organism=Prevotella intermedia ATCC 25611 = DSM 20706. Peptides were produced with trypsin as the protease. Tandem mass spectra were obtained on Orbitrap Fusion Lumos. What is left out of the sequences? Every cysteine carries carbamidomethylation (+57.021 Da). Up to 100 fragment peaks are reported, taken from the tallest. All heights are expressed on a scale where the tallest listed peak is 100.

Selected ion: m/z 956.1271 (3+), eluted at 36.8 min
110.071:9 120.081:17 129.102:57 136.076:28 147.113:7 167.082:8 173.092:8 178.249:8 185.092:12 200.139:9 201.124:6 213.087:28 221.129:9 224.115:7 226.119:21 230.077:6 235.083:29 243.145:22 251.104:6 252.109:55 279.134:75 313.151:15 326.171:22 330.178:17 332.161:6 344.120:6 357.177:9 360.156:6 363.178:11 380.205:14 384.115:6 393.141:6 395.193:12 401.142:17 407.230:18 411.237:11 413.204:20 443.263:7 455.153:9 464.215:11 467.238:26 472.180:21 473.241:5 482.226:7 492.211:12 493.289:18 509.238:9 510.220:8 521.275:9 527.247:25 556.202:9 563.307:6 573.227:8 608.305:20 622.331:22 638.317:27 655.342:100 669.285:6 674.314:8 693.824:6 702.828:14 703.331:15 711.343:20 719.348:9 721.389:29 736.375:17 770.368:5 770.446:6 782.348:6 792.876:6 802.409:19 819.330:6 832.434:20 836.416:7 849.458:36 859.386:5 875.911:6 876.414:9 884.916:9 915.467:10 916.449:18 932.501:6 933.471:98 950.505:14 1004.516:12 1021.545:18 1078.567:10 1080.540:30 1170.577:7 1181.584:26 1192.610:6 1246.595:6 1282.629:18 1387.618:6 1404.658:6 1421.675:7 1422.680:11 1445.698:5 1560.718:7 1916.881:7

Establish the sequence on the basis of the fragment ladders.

The precursor ion at m/z 956.1271 carries charge 3+, so its neutral mass is 2865.359 Da.

With water plus a proton (19.018) as the starting point, the y ladder from the C-terminus reads:
y2 279.134: +260.116 = a gap that could be L/I + M(+15.99), or P + Y
y3 407.230: +128.096 = K
y4 521.275: +114.045 = N
y5 608.305: +87.030 = S
y6 721.389: +113.084 = L/I
y7 836.416: +115.027 = D
y8 933.471: +97.055 = P
y9 1080.540: +147.069 = F
y10 1181.584: +101.044 = T
y11 1282.629: +101.045 = T
y12 1445.698: +163.069 = Y
y13 1560.718: +115.020 = D
y ion 1916.881: +356.163 = an unresolved gap
End of the y ladder to MH+: 949.49 = an unresolved gap

Stepping through the b ions from the N-terminus, beginning from a proton (1.007):
b2 252.109: +251.102 = a gap that could be H + N
b3 380.205: +128.096 = K
b4 493.289: +113.084 = L/I
b5 622.331: +129.042 = E
b6 736.375: +114.044 = N
b7 849.458: +113.083 = L/I
b8 950.505: +101.047 = T
b9 1021.545: +71.040 = A
b10 1078.567: +57.022 = G
b11 1192.610: +114.043 = N
b13 1421.675: +229.065 = a gap that could be D + N

Across the two ladders, b 1192.610 to the complement of y 1560.718: 114.05 = N

The steps fix <251.102>KLENLTAGNNDYTTFPDLSNK<260.116>, where a mass stands for residues that they leave open. L = Leu or Ile.

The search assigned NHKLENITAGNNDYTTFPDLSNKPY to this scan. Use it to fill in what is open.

NH weighs 251.102, for the gap of 251.102.
PY weighs 260.116, for the gap of 260.116.
Its calculated mass is 2865.357 Da, and the precursor gives 2865.359.

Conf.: almost certain
Fragment matches:
y2: 279.134
y3: 407.230
y4: 521.275
y5: 608.305
y6: 721.389
y7: 836.416
y8: 933.471
y8²⁺: 467.238
y9: 1080.540
y10: 1181.584
y11: 1282.629
y12: 1445.698
y13: 1560.718
y17: 1916.881
b2: 252.109
b3: 380.205
b4: 493.289
b5: 622.331
b6: 736.375
b7: 849.458
b8: 950.505
b9: 1021.545
b10: 1078.567
b11: 1192.610
b13: 1421.675
b13²⁺: 711.343
b14²⁺: 792.876
y8-H2O: 915.467
y8-NH3: 916.449
b2-NH3: 235.083
b3-NH3: 363.178
b6-NH3: 719.348
b7-NH3: 832.434
b8-H2O: 932.501
b9-NH3: 1004.516
b13-NH3: 1404.658
b13-NH3²⁺: 702.828
b16-H2O²⁺: 884.916
a2: 224.115
TA internal: 173.092
PD-CO internal: 185.092
LS internal: 201.124
PD internal: 213.087
ND internal: 230.077
NK internal: 243.145
PDL internal: 326.171
SNK internal: 330.178
NND internal: 344.120
LEN internal: 357.177
FPD internal: 360.156
NDY internal: 393.141
GNND internal: 401.142
PDLS internal: 413.204
LSNK internal: 443.263
FPDL internal: 473.241
PDLSN internal: 527.247
PDLSNK internal: 655.342
imm H: 110.071
imm F: 120.081
imm Y: 136.076
b13-NH3²⁺+i: 703.331
b13+i: 1422.680